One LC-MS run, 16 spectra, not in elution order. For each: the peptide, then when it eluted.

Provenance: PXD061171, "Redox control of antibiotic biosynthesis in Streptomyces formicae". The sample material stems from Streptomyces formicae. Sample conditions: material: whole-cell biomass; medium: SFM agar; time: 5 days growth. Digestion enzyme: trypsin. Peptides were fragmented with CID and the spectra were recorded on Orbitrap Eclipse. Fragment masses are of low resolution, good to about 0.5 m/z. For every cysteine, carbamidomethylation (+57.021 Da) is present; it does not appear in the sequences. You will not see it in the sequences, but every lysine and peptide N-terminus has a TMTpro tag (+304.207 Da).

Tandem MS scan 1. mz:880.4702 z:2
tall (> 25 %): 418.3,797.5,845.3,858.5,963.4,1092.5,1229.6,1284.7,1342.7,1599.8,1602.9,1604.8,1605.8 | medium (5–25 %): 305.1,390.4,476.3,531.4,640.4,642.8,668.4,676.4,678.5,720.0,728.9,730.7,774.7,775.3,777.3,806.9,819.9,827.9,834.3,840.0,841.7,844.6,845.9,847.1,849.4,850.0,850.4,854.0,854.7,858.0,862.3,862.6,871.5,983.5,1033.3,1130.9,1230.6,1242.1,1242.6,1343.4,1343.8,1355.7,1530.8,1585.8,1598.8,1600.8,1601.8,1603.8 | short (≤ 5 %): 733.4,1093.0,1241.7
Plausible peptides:
1) ILHEWTAEATER	99%
Peaks accounted for: a1 390.4 | b1 418.3 | y4 476.3 | b2 531.4 | a3 640.4 | b8^2 642.8 | b3 668.4 | y6 676.4 | b9^2 678.5 | b10^2 728.9 | y7 777.3 | b4 797.5 | prec-H2O^2 871.5 | y8 963.4 | b5 983.5 | y9 1092.5 | y10 1229.6 | y10 13C 1230.6 | b8 1284.7 | y11 1342.7 | b9 1355.7 | b11 1585.8
RT (min): 70.9

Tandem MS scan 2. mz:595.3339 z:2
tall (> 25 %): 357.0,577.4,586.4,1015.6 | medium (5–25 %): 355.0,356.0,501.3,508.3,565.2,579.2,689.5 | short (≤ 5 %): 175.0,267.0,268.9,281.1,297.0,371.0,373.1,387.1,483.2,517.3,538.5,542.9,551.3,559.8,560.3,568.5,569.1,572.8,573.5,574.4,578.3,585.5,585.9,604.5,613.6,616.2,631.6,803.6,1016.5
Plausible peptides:
1) LRDNPDR	90%
Peaks accounted for: y1 175.0 | y4 501.3 | b6^2 508.3 | b2 574.4 | prec-H2O^2 586.4 | b3 689.5 | b4 803.6 | b6 1015.6 | b6 13C 1016.5
RT (min): 32.3

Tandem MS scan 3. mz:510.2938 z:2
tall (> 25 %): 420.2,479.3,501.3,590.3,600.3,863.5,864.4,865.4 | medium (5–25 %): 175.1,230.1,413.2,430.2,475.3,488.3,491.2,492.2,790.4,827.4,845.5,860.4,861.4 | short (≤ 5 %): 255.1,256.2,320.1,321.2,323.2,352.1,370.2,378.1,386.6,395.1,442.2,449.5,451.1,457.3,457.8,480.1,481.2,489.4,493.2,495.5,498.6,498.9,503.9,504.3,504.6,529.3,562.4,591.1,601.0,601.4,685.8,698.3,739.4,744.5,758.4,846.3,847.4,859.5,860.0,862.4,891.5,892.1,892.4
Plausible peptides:
1) DAVPGTR	99%
Peaks accounted for: y1 175.1 | y4-NH3 413.2 | b1 420.2 | y4 430.2 | b2 491.2 | prec-H2O^2 501.3 | y5 529.3 | a3 562.4 | b3 590.3 | y6 600.3 | b6-H2O 827.4 | b6 845.5 | b6 13C 846.3
RT (min): 36.2

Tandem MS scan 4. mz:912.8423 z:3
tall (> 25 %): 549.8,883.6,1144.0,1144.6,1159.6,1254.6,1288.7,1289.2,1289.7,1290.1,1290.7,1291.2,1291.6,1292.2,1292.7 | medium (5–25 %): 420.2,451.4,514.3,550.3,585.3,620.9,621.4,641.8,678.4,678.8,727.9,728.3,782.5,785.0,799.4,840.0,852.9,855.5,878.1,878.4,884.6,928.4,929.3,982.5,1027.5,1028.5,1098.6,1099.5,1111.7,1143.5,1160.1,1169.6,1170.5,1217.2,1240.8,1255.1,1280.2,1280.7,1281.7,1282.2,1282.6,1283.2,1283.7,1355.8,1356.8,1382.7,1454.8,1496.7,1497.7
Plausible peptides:
1) DYSEEVAALVDEEVKK	99%
Peaks accounted for: b1 420.2 | y1 451.4 | b6^2 514.3 | b8^2 585.3 | y5^2 620.9 | b9^2 641.8 | y6^2 678.4 | y7^2 728.3 | y8^2 785.0 | b4 799.4 | y10^2 855.5 | b13^2 878.1 | y2 883.6 | y2 13C 884.6 | b5 928.4 | b5 13C 929.3 | b6 1027.5 | b6 13C 1028.5 | b7 1098.6 | b7 13C 1099.5 | y4 1111.7 | b15^2 1144.0 | y15^2 1159.6 | b8 1169.6 | b8 13C 1170.5 | y5 1240.8 | b9 1282.6 | y6 1355.8 | y7 1454.8 | b11 1496.7
RT (min): 90.7

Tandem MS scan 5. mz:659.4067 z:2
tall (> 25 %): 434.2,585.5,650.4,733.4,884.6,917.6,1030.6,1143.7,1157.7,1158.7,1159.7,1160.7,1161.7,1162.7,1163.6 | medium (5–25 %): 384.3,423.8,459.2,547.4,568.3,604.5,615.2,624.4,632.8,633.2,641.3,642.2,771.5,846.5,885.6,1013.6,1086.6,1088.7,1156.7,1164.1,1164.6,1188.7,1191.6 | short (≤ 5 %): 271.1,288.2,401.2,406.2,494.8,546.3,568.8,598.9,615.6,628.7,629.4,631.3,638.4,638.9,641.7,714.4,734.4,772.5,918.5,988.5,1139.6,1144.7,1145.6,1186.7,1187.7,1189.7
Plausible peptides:
1) ELGELALLR	99%
Peaks accounted for: y2-NH3 271.1 | y2 288.2 | y3-NH3 384.3 | y3 401.2 | a1 406.2 | b1 434.2 | b2 547.4 | y5-NH3 568.3 | y5 585.5 | b3 604.5 | prec-H2O^2 650.4 | y6 714.4 | b4 733.4 | b4 13C 734.4 | y7 771.5 | y7 13C 772.5 | b5 846.5 | y8 884.6 | y8 13C 885.6 | b6 917.6 | b6 13C 918.5 | b7 1030.6 | b8 1143.7 | b8 13C 1144.7
RT (min): 84.4

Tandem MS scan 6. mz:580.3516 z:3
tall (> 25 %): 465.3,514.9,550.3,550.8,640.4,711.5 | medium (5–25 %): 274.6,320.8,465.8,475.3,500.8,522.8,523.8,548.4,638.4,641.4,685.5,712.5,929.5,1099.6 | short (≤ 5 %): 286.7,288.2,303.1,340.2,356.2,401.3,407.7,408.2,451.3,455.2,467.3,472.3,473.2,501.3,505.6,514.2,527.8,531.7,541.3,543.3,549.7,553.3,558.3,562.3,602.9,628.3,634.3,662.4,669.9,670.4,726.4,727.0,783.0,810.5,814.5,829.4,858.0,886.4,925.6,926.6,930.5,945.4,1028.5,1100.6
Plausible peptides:
1) GLPLEDVAPAALLR	99%
Peaks accounted for: y2 288.2 | y6^2 320.8 | y7^2 356.2 | y3 401.3 | b6^2 465.3 | y4 472.3 | b2 475.3 | b7^2 514.9 | y10^2 527.8 | y5 543.3 | b8^2 550.3 | b10^2 634.3 | y6 640.4 | y6 13C 641.4 | b11^2 669.9 | b4 685.5 | y7 711.5 | y7 13C 712.5 | b12^2 726.4 | y8 810.5 | b5 814.5 | y9 925.6 | y9 13C 926.6 | b6 929.5 | b6 13C 930.5 | b7 1028.5 | b8 1099.6 | b8 13C 1100.6
RT (min): 95.8

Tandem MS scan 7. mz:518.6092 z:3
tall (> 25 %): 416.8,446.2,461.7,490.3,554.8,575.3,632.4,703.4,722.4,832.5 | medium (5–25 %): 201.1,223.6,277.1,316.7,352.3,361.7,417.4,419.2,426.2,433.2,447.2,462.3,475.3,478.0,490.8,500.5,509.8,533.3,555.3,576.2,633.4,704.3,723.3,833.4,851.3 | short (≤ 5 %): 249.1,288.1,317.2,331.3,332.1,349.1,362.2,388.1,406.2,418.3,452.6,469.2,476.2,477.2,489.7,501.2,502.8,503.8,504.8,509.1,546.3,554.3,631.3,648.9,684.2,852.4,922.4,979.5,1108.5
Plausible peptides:
1) DLVAEFEPSSR	99%
Peaks accounted for: y3-NH3 332.1 | y3 349.1 | b4^2 352.3 | y6^2 361.7 | b5^2 416.8 | y7^2 426.2 | y4 446.2 | y4 13C 447.2 | y8^2 461.7 | b6^2 490.3 | b2 533.3 | b7^2 554.8 | y5 575.3 | y5 13C 576.2 | b3 632.4 | b3 13C 633.4 | b4 703.4 | y6 722.4 | y6 13C 723.3 | b5 832.5 | b5 13C 833.4 | y7 851.3 | y7 13C 852.4 | y8 922.4 | b6 979.5 | b7 1108.5
RT (min): 73.3

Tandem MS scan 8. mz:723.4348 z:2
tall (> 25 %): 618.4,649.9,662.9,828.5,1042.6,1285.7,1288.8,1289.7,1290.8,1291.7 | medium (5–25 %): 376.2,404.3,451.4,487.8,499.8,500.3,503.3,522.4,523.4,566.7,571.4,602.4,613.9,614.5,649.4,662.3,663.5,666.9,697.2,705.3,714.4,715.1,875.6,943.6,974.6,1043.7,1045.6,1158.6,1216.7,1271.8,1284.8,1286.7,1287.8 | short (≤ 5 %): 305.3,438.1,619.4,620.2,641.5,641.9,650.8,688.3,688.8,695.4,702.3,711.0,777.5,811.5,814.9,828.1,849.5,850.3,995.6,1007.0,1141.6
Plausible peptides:
1) VVDQEVALLR	99%
Peaks accounted for: a1 376.2 | b1 404.3 | b2 503.3 | y5 571.4 | b3 618.4 | b3 13C 619.4 | prec-H2O^2 714.4 | y7-NH3 811.5 | y7 828.5 | b5 875.6 | y8 943.6 | b6 974.6 | y9 1042.6 | y9 13C 1043.7 | b7 1045.6 | b8-NH3 1141.6 | b8 1158.6 | b9 1271.8
RT (min): 76.9

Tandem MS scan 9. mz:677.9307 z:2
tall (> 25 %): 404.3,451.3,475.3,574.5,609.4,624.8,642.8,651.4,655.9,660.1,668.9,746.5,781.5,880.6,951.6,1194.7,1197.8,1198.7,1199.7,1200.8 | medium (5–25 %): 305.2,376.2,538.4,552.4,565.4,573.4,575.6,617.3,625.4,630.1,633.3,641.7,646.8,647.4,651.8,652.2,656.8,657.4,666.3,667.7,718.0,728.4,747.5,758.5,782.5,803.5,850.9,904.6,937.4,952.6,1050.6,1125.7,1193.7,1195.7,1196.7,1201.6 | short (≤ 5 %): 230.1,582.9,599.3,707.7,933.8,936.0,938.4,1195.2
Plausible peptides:
1) VAVTAGTK	99%
Peaks accounted for: a1 376.2 | b1 404.3 | y1 451.3 | b2 475.3 | y2 552.4 | b3 574.5 | b3 13C 575.6 | y3 609.4 | b4-H2O 657.4 | prec-H2O^2 668.9 | b5-H2O 728.4 | b5 746.5 | b5 13C 747.5 | y5 781.5 | y5 13C 782.5 | b6 803.5 | y6 880.6 | b7 904.6 | y7 951.6 | y7 13C 952.6
RT (min): 53.5

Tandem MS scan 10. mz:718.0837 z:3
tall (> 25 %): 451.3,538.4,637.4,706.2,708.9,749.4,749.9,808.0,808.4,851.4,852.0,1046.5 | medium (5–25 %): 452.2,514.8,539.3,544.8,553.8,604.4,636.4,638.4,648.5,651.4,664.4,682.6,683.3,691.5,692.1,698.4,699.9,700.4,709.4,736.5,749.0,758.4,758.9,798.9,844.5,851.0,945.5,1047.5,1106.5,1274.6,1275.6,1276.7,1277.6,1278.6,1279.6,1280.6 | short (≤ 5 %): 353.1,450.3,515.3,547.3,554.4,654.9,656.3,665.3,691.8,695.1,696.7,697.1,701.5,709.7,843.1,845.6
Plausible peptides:
1) EITPVTTPDGTVVSK	99%
Peaks accounted for: y1 451.3 | y1 13C 452.2 | b7-H2O^2 514.8 | y2 538.4 | y2 13C 539.3 | y8-H2O^2 544.8 | b2 547.3 | y8^2 553.8 | y9^2 604.4 | y3 637.4 | y3 13C 638.4 | b3 648.5 | y10^2 654.9 | b11-H2O^2 699.9 | b11^2 708.9 | y4 736.5 | b12-H2O^2 749.4 | b12^2 758.4 | b13-H2O^2 798.9 | b13^2 808.0 | b5 844.5 | b5 13C 845.6 | b14^2 851.4 | b6 945.5 | b7 1046.5 | b7 13C 1047.5 | y8 1106.5
RT (min): 67.5

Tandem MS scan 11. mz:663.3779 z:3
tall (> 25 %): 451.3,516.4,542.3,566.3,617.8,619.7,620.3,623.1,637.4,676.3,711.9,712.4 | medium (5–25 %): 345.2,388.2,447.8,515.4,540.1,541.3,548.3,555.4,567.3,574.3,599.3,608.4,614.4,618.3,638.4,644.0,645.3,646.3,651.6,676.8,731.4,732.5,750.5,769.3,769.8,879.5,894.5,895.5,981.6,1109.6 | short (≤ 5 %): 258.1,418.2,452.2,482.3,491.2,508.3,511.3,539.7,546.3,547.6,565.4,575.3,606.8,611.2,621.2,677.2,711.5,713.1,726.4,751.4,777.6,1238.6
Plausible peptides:
1) LAELYSQELADK	99%
Peaks accounted for: b1 418.2 | b5^2 447.8 | y1 451.3 | y1 13C 452.2 | b6-H2O^2 482.3 | b6^2 491.2 | b7-H2O^2 546.3 | y2-H2O or y7^2 548.3 | b7^2 555.4 | y2 566.3 | y2 13C 567.3 | b3 618.3 | b8^2 619.7 | y3 637.4 | y3 13C 638.4 | b9^2 676.3 | b10^2 711.9 | b4 731.4 | y4 750.5 | y4 13C 751.4 | b11^2 769.3 | y5 879.5 | b5 894.5 | b5 13C 895.5 | b6 981.6 | b7 1109.6 | b8 1238.6
RT (min): 84.4

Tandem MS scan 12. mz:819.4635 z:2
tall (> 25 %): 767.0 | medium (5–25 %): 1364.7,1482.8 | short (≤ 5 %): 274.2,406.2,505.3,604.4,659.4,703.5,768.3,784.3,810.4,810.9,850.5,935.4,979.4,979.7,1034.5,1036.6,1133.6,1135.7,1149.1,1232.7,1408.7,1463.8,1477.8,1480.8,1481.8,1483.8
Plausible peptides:
1) TVVVFEGVNDVR	99%
Peaks accounted for: y2 274.2 | b1 406.2 | b2 505.3 | b3 604.4 | y6 659.4 | b4 703.5 | prec-H2O^2 810.4 | b5 850.5 | b6 979.4 | y9 1034.5 | b7 1036.6 | y10 1133.6 | b8 1135.7 | b10 1364.7 | b11 1463.8
RT (min): 75.4

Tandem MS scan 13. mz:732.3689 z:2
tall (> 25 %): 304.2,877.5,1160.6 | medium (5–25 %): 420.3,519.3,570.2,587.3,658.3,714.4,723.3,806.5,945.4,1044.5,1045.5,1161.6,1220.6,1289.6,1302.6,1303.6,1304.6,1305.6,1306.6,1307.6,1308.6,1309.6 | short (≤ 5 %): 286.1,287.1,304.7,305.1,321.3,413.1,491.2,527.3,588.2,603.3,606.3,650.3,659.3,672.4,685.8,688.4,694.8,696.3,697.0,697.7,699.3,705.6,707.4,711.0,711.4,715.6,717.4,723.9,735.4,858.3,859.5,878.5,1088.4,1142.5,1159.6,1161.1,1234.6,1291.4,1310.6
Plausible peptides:
1) DVSEAAPADER	99%
Peaks accounted for: y2-H2O 286.1 | y2 304.2 | b1 420.3 | b2 519.3 | y5-NH3 570.2 | y5 587.3 | y5 13C 588.2 | b3 606.3 | y6 658.3 | y6 13C 659.3 | a4 707.4 | b4-H2O 717.4 | prec-H2O^2 723.3 | b5 806.5 | b6 877.5 | b6 13C 878.5 | y9 945.4 | y10 1044.5 | b8 1045.5 | b9 1160.6 | b10 1289.6
RT (min): 40.0

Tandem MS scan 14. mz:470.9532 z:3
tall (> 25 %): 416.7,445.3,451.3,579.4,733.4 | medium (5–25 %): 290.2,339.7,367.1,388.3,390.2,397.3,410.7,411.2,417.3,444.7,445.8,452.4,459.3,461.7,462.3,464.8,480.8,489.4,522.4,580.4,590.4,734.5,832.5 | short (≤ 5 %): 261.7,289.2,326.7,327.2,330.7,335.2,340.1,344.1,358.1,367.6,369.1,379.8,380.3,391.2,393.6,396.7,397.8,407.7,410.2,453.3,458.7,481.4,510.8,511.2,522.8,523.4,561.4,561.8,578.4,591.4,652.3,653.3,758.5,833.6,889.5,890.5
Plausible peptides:
1) IADEVGAK	99%
Peaks accounted for: y3^2 290.2 | y4^2 339.7 | b5^2 416.7 | b6^2 445.3 | y1 451.3 | y1 13C 452.4 | y6^2 461.7 | b7^2 480.8 | b2 489.4 | y2 522.4 | y3-H2O 561.4 | y3 579.4 | y3 13C 580.4 | b4 733.4 | b4 13C 734.5 | b5 832.5 | b5 13C 833.6 | b6 889.5 | b6 13C 890.5
RT (min): 60.0

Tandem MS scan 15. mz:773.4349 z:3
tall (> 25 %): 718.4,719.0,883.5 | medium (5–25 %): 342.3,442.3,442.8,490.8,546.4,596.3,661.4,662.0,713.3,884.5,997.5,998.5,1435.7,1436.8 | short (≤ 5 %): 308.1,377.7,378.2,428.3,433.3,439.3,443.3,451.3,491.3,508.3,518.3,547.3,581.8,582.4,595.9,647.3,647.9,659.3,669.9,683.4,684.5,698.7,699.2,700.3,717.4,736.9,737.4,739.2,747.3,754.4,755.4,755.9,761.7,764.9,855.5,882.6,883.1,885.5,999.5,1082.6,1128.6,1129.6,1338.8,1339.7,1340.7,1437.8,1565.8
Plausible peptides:
1) AGLHAEPPLMPAAVEELLR	99%
Peaks accounted for: b4^2 342.3 | b5^2 377.7 | b2 433.3 | b6^2 442.3 | b3 546.4 | b3 13C 547.3 | b9^2 596.3 | b4 683.4 | y13^2 718.4 | b5 754.4 | b6 883.5 | b6 13C 884.5 | y9 997.5 | y9 13C 998.5 | y10 1128.6 | y12 1338.8 | y13 1435.7
RT (min): 97.4

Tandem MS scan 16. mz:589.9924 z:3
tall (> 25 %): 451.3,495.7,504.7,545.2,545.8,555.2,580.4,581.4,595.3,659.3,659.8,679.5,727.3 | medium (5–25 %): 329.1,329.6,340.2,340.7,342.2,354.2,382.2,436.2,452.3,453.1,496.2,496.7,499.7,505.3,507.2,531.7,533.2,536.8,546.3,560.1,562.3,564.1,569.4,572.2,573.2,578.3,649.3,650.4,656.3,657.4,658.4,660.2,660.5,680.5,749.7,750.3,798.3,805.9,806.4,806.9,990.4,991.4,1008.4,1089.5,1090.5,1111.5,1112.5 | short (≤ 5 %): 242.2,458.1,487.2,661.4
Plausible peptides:
1) GEGTPDEVVEK	99%
Peaks accounted for: y3^2 340.2 | y1 451.3 | y1 13C 452.3 | b7^2 495.7 | b8^2 545.2 | y2-H2O 562.3 | y2 580.4 | y2 13C 581.4 | b9^2 595.3 | b4 649.3 | b10^2 659.8 | y3 679.5 | y3 13C 680.5 | b7 990.4 | b8 1089.5
RT (min): 52.9